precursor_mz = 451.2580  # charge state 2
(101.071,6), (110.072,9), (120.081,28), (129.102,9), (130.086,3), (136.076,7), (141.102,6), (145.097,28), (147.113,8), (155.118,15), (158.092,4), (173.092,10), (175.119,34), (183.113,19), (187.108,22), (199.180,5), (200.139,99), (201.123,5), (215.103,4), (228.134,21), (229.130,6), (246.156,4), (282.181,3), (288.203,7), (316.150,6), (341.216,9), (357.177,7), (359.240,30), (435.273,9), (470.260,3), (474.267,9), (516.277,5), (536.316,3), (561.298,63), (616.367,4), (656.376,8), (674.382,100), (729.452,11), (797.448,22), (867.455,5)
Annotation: y1-NH3 at 158.092; y1 at 175.119; internal-LS-H2O at 183.113; a2 at 200.139; internal-LS at 201.123; b2 at 228.134; y2-NH3 at 229.130; y2 at 246.156; internal-LSD at 316.150; b3 at 341.216; y3 at 359.240; y4 at 474.267; y5 at 561.298; y6-H2O at 656.376; y6 at 674.382
Proposed peptides: {"NLLSDIAR": "high, 99%"}
PTMs: none | Calculated monoisotopic mass: 900.5029 Da | Precursor error: -1.6 ppm | Intensity explained: 64% | Backbone bonds with an ion: 6 of 7 | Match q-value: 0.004 | Neutral mass: 900.501 Da

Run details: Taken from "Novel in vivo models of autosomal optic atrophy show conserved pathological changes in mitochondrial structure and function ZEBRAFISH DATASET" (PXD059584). This sample is of Danio rerio origin. Experimental condition: material: larval heads. Protein digestion was performed with trypsin. The instrument used was Q Exactive. Where isotope peaks gave a fragment's charge, it was converted to its singly charged m/z.